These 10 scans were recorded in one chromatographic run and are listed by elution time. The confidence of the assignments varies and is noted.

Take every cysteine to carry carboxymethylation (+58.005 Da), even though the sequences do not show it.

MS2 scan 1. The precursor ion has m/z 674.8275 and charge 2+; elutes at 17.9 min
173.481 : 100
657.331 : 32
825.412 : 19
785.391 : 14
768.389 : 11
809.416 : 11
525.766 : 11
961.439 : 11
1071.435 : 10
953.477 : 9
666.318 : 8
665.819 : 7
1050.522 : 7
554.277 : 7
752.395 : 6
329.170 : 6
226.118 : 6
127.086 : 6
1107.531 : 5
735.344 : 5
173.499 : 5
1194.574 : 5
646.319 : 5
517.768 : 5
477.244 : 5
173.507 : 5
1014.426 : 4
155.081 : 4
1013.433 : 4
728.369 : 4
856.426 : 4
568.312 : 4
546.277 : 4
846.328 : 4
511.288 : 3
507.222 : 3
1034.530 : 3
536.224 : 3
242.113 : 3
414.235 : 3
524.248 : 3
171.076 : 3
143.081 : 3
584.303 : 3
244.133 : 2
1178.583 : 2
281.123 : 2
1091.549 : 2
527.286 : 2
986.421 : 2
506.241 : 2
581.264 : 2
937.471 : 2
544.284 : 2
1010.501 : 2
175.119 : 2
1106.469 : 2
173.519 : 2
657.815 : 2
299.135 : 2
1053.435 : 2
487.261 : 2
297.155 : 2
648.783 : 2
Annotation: 414.235 y4, 511.288 y5 +P, 568.312 y6 +G, 768.389 y8 +P[Oxidation]S, 825.412 y9 +G, 953.477 y10 +Q, 477.244 y10^2, 1050.522 y11 +P, 525.766 y11^2, 1107.531 y12 +G, 554.277 y12^2, 1194.574 y13 +S, 646.319 y14^2 +P, 155.081 b2 +GP, 242.113 b3 +S, 299.135 b4 +G, 524.248 b6 +PQ, 581.264 b7 +G, 281.123 b4-18, 506.241 b6-18, 507.222 b6-17, 127.086 a2, 665.819 precursor-18^2, 666.318 precursor-17^2
Best hit: GPSGPQGP[Oxidation]SGPP[Oxidation]GPK
Confidence: weak
Not ruled out: GPSGPQGPSGP[Oxidation]P[Oxidation]GPK [very weak]
Precursor neutral mass: 1347.640 Da

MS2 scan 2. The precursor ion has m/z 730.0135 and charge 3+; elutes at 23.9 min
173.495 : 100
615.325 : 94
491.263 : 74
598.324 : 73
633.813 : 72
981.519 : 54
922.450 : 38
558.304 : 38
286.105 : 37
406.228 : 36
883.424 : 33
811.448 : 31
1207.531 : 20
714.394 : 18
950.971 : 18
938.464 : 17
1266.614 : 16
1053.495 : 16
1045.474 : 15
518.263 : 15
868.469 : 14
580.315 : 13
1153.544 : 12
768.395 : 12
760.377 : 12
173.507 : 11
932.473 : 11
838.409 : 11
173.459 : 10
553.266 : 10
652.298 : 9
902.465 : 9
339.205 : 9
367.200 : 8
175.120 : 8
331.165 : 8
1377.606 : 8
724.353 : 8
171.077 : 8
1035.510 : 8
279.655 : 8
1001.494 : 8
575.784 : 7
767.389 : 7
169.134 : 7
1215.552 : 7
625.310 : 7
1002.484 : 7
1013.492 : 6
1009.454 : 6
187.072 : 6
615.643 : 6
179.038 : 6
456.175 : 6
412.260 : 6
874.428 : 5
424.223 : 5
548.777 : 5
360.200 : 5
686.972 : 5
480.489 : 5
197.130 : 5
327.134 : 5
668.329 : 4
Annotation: 279.655 y6^2, 768.395 y8 +PP[Oxidation], 938.464 y10 +P[Oxidation]G, 1035.510 y11 +P, 518.263 y11^2, 838.409 y18^2, 922.450 y20^2 +PA, 950.971 y21^2 +G, 1001.494 y22^2 +T, 187.072 b2 +GE, 1153.544 b13, 327.134 b4-18, 724.353 precursor-17^3
Best hit: GETGPAGRP[Oxidation]GEAGPP[Oxidation]GPP[Oxidation]GPAGEK
Confidence: very weak
Precursor neutral mass: 2187.019 Da

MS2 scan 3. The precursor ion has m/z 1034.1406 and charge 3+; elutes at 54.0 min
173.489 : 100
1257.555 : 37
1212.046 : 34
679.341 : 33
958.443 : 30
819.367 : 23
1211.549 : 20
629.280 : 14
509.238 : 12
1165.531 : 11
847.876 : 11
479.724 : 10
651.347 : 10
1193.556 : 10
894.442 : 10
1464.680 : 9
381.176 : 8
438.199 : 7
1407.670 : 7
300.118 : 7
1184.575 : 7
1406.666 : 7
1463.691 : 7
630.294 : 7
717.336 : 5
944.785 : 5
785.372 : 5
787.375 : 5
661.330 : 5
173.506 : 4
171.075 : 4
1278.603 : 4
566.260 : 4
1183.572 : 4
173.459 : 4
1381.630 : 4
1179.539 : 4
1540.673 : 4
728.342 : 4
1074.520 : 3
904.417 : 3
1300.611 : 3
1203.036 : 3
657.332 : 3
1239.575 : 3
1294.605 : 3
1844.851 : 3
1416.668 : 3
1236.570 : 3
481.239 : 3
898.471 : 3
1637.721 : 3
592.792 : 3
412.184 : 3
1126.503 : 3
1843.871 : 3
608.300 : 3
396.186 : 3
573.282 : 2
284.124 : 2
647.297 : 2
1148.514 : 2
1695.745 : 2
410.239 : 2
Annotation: 573.282 y5, 717.336 y7 +SG, 958.443 y10 +P[Oxidation]GA, 479.724 y10^2, 1257.555 y13 +P[Oxidation]GE, 629.280 y13^2, 1540.673 y16 +PGE, 1637.721 y17 +P, 819.367 y17^2, 847.876 y18^2 +G, 1126.503 y23^2, 1211.549 y25^2 +P[Oxidation]G, 608.300 b7, 679.341 b8 +A, 1074.520 b12, 1278.603 b14 +GF, 1406.666 b15 +Q, 1463.691 b16 +G, 1843.871 b20, 894.442 y10-64, 1193.556 y13-64, 1179.539 y25-64^2, 1203.036 y25-17^2, 661.330 b8-18, 651.347 a8, 171.075 internal-P[Oxidation]G, 284.124 internal-PGE, 300.118 internal-GEP[Oxidation], 381.176 internal-P[Oxidation]GPP[Oxidation], 396.186 internal-P[Oxidation]GPQ, 412.184 internal-P[Oxidation]GAP[Oxidation]G, 438.199 internal-P[Oxidation]GPP[Oxidation]G, 509.238 internal-P[Oxidation]GPP[Oxidation]GA, 1212.046 y25^2 M+1, 1407.670 b15 M+1
Best hit: GLP[Oxidation]GPP[Oxidation]GAP[Oxidation]GPQGFQGPPGEP[Oxidation]GEP[Oxidation]GASGPM[Oxidation]GPR
Confidence: very weak
Precursor neutral mass: 3099.400 Da

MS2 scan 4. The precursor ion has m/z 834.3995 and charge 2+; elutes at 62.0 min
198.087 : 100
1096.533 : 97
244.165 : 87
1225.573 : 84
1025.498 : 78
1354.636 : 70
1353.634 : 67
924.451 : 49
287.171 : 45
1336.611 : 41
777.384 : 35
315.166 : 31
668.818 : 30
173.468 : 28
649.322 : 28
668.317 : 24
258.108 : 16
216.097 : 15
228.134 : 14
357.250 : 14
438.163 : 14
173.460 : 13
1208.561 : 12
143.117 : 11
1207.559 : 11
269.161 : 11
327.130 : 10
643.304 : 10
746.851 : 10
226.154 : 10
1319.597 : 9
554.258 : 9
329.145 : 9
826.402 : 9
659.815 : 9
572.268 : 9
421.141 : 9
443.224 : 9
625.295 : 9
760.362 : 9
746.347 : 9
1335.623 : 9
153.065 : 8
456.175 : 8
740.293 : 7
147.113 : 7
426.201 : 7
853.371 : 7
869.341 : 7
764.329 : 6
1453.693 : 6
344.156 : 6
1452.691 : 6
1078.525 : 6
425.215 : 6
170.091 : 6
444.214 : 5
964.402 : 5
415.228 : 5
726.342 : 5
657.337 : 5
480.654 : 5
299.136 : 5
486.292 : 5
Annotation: 147.113 y1 +K, 244.165 y2 +P, 357.250 y3 +L, 486.292 y4 +E, 649.322 y5 +M[Dioxidation], 777.384 y6 +Q, 924.451 y7 +F, 1025.498 y8 +T, 1096.533 y9 +A, 1225.573 y10 +E, 1353.634 y11 +Q, 1452.691 y12 +V, 216.097 b3 +GSA, 315.166 b4 +V, 443.224 b5 +Q, 572.268 b6 +E, 643.304 b7 +A, 226.154 y2-18, 1078.525 y9-18, 1207.559 y10-18, 1335.623 y11-18, 1336.611 y11-17, 668.317 y11-18^2, 198.087 b3-18, 425.215 b5-18, 426.201 b5-17, 554.258 b6-18, 625.295 b7-18, 726.342 b8-18, 287.171 a4, 415.228 a5, 228.134 internal-VQ, 258.108 internal-QE, 329.145 internal-QEA, 421.141 internal-QM[Dioxidation]E, 668.818 y11-18^2 M+1, 1208.561 y10-18 M+1, 1354.636 y11 M+1, 1453.693 y12 M+1
Best hit: GSAVQEATFQM[Dioxidation]ELPK
Confidence: strong
Modified residues: dioxidation on M11
Matched intensity: 83%
Precursor neutral mass: 1666.784 Da
Order not shown by the fragments: G1-A3

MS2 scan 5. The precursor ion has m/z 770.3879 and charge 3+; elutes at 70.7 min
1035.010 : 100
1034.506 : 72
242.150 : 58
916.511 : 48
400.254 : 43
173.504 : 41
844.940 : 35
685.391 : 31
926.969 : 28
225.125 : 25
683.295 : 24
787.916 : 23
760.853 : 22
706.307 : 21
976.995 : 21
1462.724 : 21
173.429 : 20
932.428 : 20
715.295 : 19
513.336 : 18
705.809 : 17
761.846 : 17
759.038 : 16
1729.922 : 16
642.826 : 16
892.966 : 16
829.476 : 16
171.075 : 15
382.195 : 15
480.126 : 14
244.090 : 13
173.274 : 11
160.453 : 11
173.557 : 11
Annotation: none made
Best hit: unassigned
Precursor neutral mass: 2308.142 Da

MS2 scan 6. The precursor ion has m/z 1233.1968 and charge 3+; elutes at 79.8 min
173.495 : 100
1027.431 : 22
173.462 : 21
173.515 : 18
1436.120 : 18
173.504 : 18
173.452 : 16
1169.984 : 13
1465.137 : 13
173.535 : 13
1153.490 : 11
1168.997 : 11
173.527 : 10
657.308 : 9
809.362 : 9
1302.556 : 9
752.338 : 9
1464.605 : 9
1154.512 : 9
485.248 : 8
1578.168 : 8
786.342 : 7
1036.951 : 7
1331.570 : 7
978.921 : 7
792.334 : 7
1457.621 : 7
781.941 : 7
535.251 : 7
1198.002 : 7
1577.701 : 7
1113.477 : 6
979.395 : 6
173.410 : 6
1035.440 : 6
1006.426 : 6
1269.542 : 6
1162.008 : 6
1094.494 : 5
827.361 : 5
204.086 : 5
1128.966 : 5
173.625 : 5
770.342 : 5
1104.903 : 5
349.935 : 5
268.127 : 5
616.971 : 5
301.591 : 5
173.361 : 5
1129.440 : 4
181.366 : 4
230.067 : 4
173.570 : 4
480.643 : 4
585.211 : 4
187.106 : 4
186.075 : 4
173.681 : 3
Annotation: none made
Best hit: none found
Precursor neutral mass: 3696.569 Da

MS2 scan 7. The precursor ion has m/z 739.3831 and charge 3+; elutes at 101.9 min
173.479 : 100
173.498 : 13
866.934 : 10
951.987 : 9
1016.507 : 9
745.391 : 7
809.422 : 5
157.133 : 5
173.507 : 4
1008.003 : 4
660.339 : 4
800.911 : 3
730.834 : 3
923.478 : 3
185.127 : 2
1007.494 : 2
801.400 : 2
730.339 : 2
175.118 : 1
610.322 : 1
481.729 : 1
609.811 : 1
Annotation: 175.118 y1 +R, 609.811 y10^2, 660.339 y11^2 +T, 745.391 y13^2 +GI, 809.422 y14^2 +Q, 866.934 y15^2 +D, 923.478 y16^2 +L, 951.987 y17^2 +G, 1016.507 y18^2 +E, 185.127 b2 +AL, 800.911 y14-17^2, 1007.494 y18-18^2, 1008.003 y18-17^2, 157.133 a2
Best hit: ALEGLDQGITEILM[Oxidation]NRP[Oxidation]SAR
Confidence: very weak
Precursor neutral mass: 2215.127 Da

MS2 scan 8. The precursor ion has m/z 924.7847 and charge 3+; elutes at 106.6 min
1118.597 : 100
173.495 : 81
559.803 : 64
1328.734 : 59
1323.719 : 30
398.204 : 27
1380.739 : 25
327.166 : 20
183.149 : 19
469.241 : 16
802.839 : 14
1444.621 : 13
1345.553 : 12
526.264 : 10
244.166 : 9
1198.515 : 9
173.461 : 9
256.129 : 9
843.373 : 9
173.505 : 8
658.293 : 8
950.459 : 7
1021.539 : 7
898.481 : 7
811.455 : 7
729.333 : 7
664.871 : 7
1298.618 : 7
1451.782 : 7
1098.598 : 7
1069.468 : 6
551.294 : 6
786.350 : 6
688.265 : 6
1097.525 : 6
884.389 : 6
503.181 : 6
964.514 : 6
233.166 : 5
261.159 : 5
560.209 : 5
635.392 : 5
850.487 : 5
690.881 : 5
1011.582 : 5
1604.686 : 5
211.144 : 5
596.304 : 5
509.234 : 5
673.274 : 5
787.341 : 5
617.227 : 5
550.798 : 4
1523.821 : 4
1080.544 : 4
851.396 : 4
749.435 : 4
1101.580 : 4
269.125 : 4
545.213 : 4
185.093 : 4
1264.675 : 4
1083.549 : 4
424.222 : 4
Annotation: 635.392 y5, 749.435 y6 +N, 850.487 y7 +T, 964.514 y8 +N, 1021.539 y9 +G, 1118.597 y10 +P, 559.803 y10^2, 1328.734 y12 +PI, 664.871 y12^2, 261.159 b2 +LF, 424.222 b3 +Y, 658.293 b5 +AM[Dioxidation], 729.333 b6 +A, 786.350 b7 +G, 843.373 b8 +G, 1069.468 b10 +PE, 1198.515 b11 +E, 1345.553 b12 +M[Oxidation], 1444.621 b13 +V, 1101.580 y10-17, 550.798 y10-18^2, 551.294 y10-17^2, 233.166 a2, 183.149 internal-PI-28, 211.144 internal-PI, 269.125 internal-PGN, 503.181 internal-PEEM[Oxidation]
Best hit: LFYAM[Dioxidation]AGGPEEM[Oxidation]VPIPGNTNYAILR
Confidence: strong
Modified residues: dioxidation on M5 and oxidation on M12
Matched intensity: 50%
Precursor neutral mass: 2771.332 Da
Order not shown by the fragments: L1-F2, A4-M5, P9-E10, P14-I15, Y21-R25

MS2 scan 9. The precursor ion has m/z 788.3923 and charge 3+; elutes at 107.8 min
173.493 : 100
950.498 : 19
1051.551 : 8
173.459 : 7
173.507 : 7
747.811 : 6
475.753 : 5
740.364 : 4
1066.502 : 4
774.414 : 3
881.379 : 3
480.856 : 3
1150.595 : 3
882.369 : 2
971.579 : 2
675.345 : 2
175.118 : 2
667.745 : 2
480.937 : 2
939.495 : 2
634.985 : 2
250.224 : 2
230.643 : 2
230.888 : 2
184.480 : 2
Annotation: 175.118 y1 +R, 740.364 y6, 950.498 y8 +PL, 475.753 y8^2, 1051.551 y9 +T, 1150.595 y10 +V, 1066.502 b9
Best hit: ALQM[Oxidation]SLDYQFVTPLTSM[Dioxidation]TIR
Confidence: very weak
Precursor neutral mass: 2362.155 Da

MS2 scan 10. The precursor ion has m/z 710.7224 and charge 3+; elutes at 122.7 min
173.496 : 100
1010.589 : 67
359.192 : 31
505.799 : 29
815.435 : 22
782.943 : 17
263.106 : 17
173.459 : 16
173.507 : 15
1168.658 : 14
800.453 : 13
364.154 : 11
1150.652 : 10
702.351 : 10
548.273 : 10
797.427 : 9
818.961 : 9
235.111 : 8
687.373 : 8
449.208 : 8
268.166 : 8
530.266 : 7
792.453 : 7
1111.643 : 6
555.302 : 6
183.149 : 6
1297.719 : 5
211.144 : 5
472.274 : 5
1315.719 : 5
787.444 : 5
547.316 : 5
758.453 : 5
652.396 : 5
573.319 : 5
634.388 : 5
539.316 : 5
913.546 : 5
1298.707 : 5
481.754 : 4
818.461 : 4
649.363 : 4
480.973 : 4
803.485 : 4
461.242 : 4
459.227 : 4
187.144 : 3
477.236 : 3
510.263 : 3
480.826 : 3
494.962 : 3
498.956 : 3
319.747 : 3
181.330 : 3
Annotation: 359.192 y3 +PDK, 472.274 y4 +L, 573.319 y5 +T, 687.373 y6 +N, 800.453 y7 +L, 913.546 y8 +L, 1010.589 y9 +P, 505.799 y9^2, 1111.643 y10 +T, 1168.658 y11 +G, 1315.719 y12 +F, 263.106 b2 +VM[Dioxidation], 364.154 b3 +T, 477.236 b4 +I, 548.273 b5 +A, 702.351 b7 +PG, 815.435 b8 +L, 547.316 y10-18^2, 1150.652 y11-18, 1297.719 y12-18, 1298.707 y12-17, 649.363 y12-18^2, 782.943 y15-18^2, 818.461 y16-18^2, 818.961 y16-17^2, 459.227 b4-18, 530.266 b5-18, 797.427 b8-18, 235.111 a2, 787.444 a8, 183.149 internal-PL-28, 211.144 internal-PL, 268.166 internal-PGL, 449.208 internal-M[Dioxidation]TIA, 539.316 internal-PLLNT
Best hit: VM[Dioxidation]TIAPGLFGTPLLNTLPDK
Confidence: strong
Modified residues: dioxidation on M2
Matched intensity: 66%
Protein match: 3-hydroxyacyl-CoA dehydrogenase type-2 (HSD17B10, A0A8D1WB63)
Precursor neutral mass: 2129.145 Da
Order not shown by the fragments: V1-M2, P6-G7, P18-K20

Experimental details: Source organism: Sus scrofa. The study compares the proteomes of decellularized extracellular matrix (dECM) biomaterials from two porcine tissue sources. Native vocal fold tissue, vocal fold dECM, and a commercial small intestinal submucosa dECM were each analysed in six runs. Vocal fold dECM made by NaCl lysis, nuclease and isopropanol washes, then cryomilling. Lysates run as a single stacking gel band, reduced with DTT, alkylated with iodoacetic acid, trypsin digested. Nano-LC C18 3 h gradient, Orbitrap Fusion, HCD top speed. Experimental condition: material: small intestinal submucosa; treatment: decellularized (commercial). Digest: trypsin. Spectra were acquired on Orbitrap Fusion.